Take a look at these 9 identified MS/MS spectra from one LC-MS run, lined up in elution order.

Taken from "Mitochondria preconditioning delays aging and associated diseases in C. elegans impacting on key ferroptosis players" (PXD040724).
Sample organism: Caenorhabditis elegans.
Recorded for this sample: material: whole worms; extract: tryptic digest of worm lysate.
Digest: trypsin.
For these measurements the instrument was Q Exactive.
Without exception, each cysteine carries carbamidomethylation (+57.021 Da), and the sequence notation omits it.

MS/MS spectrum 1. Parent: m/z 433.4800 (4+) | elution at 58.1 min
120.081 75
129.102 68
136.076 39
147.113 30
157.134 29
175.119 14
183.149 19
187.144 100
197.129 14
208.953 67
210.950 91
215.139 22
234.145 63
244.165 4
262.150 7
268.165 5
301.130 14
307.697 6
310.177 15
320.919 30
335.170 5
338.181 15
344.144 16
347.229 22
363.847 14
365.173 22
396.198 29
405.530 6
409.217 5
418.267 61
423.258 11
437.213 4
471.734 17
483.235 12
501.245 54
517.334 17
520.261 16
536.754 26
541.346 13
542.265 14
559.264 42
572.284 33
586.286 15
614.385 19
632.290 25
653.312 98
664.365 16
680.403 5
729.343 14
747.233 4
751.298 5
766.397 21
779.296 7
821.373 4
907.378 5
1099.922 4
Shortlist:
#1 FGCHNYKPLPVALSK - 99%
PTMs: only the fixed ones
Explained intensity: 33%
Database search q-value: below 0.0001
Taxon: Caenorhabditis elegans
Peak labels: {"120.081": "Imm-F", "129.102": "y1-H2O+", "136.076": "Imm-Y", "147.113": "y1+", "234.145": "y2+", "268.165": "PVA internal", "307.697": "y6++", "347.229": "y3+", "405.530": "b10+++", "418.267": "y4+", "517.334": "y5+", "559.264": "b9++", "614.385": "y6+", "751.298": "a6+", "779.296": "b6+"}

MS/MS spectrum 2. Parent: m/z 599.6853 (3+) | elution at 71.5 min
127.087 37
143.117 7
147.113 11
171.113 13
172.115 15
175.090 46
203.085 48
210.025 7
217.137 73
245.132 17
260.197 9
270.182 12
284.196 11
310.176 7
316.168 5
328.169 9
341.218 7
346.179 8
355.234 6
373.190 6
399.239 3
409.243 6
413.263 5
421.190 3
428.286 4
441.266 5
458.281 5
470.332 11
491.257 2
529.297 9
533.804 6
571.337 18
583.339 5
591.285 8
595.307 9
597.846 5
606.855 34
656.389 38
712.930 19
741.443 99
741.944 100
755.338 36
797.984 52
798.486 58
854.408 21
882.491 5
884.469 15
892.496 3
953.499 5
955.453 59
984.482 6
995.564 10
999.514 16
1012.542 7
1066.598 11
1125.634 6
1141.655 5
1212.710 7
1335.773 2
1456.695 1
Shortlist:
#1 AMIGLVAGGGRTDKPLLK - 90%
PTMs: none
Explained intensity: 63%
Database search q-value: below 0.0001
Taxon: Caenorhabditis elegans
Peak labels: {"143.117": "IG-CO internal", "147.113": "y1+", "171.113": "IG internal", "175.090": "a2+", "203.085": "b2+", "217.137": "MI-CO internal", "245.132": "MI internal", "260.197": "y2+", "270.182": "GLV internal", "284.196": "IGL internal", "316.168": "b3+", "341.218": "GLVA internal", "373.190": "b4+", "399.239": "y7-NH3++", "470.332": "y4+", "571.337": "y11++", "597.846": "y12-H2O++", "606.855": "y12++", "712.930": "y14++", "741.443": "y15++", "741.944": "y15++ iso1", "797.984": "y16++", "798.486": "y16++ iso1", "1212.710": "y12+"}

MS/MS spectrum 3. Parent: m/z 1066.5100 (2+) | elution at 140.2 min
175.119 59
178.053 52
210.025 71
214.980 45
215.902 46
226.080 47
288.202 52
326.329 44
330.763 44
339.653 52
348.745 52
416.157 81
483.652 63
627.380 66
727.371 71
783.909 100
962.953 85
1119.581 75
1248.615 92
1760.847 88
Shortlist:
#1 AHYHDLFEDVYDELPLR - 90%
PTMs: none
Explained intensity: 40%
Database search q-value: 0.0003
Taxon: Caenorhabditis elegans
Peak labels: {"175.119": "y1+", "288.202": "y2+", "416.157": "YHD internal", "627.380": "y5+", "1119.581": "y9+", "1248.615": "y10+", "1760.847": "y14+"}

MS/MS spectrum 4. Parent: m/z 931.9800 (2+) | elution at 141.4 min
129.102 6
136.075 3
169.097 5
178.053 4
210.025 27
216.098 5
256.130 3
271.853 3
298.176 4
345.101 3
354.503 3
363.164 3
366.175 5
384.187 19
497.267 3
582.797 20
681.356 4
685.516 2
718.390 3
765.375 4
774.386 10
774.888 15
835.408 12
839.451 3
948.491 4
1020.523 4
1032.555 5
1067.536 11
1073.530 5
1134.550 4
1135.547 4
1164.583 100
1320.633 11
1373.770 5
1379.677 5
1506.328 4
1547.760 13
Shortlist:
#1 TTLPASQPPMFEFLQR - 90%
PTMs: none
Explained intensity: 64%
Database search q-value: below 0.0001
Taxon: Caenorhabditis elegans
Peak labels: {"169.097": "PA internal", "216.098": "SQ internal", "256.130": "PAS internal", "298.176": "b3-H2O+", "384.187": "PASQ internal", "582.797": "y9++", "681.356": "b7-H2O+", "765.375": "y13-H2O++", "774.386": "y13++", "774.888": "y13++ iso1", "839.451": "y6+", "1067.536": "y8+", "1164.583": "y9+", "1379.677": "y11+", "1547.760": "y13+"}

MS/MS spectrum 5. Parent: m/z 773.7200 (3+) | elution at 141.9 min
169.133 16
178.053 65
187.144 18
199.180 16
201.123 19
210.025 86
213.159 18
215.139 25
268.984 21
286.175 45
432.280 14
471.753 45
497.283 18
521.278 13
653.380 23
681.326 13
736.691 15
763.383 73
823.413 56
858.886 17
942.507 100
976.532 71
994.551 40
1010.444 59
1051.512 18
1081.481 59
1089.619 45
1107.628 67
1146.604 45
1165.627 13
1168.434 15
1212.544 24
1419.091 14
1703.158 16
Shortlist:
#1 VIFHPLWTIMASCSEDATIK - 90%
PTMs: only the fixed ones
Explained intensity: 46%
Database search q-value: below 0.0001
Taxon: Caenorhabditis elegans
Peak labels: {"187.144": "TI-CO internal", "213.159": "b2+", "215.139": "TI internal", "286.175": "ATI internal", "432.280": "y4+", "497.283": "b4+", "763.383": "y7+", "976.532": "b8-H2O+", "994.551": "b8+", "1010.444": "y9+", "1081.481": "y10+", "1089.619": "b9-H2O+", "1107.628": "b9+"}

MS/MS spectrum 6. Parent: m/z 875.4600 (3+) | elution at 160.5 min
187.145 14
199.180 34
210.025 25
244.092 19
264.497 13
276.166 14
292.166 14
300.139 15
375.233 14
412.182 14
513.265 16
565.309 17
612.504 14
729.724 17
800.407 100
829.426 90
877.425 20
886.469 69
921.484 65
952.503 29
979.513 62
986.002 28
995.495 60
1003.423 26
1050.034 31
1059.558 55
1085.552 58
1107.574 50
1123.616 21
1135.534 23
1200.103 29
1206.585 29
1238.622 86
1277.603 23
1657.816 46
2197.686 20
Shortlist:
#1 LLPMAQEALPAIVAAMCDKNVNVR - 90%
PTMs: only the fixed ones
Explained intensity: 28%
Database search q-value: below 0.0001
Taxon: Caenorhabditis elegans
Peak labels: {"199.180": "a2+", "829.426": "y15++", "921.484": "y17++", "986.002": "y18++", "1050.034": "y19++", "1085.552": "y20++", "1135.534": "y9+", "1277.603": "y11+"}
Probable co-eluting peptide: GIQDVMQEAQYLVTR (2+), giving y2+ 276.166, y3+ 375.233, b5+ 513.265, y8+ 979.513, y9+ 1107.574

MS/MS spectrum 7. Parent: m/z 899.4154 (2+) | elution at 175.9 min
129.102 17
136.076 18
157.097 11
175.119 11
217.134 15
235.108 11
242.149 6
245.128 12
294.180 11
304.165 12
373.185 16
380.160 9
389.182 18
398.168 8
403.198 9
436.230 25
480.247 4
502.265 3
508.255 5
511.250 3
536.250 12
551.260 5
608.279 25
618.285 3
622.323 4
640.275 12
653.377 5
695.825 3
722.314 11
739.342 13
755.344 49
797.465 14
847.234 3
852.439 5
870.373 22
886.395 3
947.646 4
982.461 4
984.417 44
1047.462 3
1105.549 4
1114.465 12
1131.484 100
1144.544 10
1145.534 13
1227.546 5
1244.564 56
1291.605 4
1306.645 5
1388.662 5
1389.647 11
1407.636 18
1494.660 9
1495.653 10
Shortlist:
#1 GVFSYIFNDFGDNFR - 99%
PTMs: none
Explained intensity: 69%
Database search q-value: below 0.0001
Taxon: Caenorhabditis elegans
Peak labels: {"129.102": "a2+", "136.076": "Imm-Y", "157.097": "b2+", "175.119": "y1+", "235.108": "FS internal", "304.165": "b3+", "373.185": "b4-H2O+", "380.160": "FSY-H2O internal", "398.168": "FSY internal", "436.230": "y3+", "536.250": "b5-H2O+", "551.260": "y4+", "608.279": "y5+", "755.344": "y6+", "870.373": "y7+", "984.417": "y8+", "1114.465": "y9-NH3+", "1131.484": "y9+", "1227.546": "y10-NH3+", "1244.564": "y10+", "1407.636": "y11+", "1494.660": "y12+", "1495.653": "y12+ iso1"}

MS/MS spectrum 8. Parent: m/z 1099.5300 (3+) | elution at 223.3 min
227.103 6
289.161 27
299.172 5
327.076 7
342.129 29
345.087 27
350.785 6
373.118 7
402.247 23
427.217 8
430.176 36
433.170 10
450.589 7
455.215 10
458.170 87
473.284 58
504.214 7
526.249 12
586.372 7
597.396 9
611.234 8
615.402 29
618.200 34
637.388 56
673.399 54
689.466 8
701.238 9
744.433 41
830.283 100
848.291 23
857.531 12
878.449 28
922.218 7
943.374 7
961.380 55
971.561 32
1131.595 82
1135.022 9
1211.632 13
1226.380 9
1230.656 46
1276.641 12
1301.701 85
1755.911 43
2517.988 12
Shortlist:
#1 CSNLCTEIIEYSAPDEIAVCNLASIALNR - 90%
PTMs: only the fixed ones
Explained intensity: 69%
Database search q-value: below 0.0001
Taxon: Caenorhabditis elegans
Peak labels: {"289.161": "y2+", "299.172": "NLA internal", "342.129": "PDE internal", "345.087": "b3-NH3+", "402.247": "y3+", "455.215": "PDEI internal", "458.170": "b4-NH3+", "473.284": "y4+", "504.214": "LCTE internal", "526.249": "PDEIA internal", "586.372": "y5+", "618.200": "b5-NH3+", "673.399": "y6+", "744.433": "y7+", "848.291": "b7-NH3+", "857.531": "y8+", "878.449": "y16++", "961.380": "b8-NH3+", "971.561": "y9+", "1131.595": "y10+", "1230.656": "y11+", "1301.701": "y12+", "1755.911": "y16+"}

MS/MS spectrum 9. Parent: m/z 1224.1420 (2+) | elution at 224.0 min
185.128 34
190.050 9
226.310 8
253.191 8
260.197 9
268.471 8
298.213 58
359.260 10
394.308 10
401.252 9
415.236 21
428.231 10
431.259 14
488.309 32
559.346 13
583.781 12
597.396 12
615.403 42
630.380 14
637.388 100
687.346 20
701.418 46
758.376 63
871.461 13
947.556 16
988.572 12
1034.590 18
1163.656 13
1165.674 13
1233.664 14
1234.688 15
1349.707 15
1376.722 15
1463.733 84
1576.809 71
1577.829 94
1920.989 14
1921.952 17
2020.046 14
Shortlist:
#1 IAIMVDDIIDDAQSFVAAAEVLK - 99%
PTMs: none
Explained intensity: 52%
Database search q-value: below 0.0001
Taxon: Caenorhabditis elegans
Peak labels: {"185.128": "b2+", "260.197": "y2+", "298.213": "b3+", "359.260": "y3+", "415.236": "AIMV internal", "488.309": "y4+", "559.346": "y5+", "630.380": "y6+", "701.418": "y7+", "758.376": "b7+", "871.461": "b8+", "947.556": "y9+", "1034.590": "y10+", "1233.664": "y12+", "1463.733": "y14+", "1576.809": "y15+"}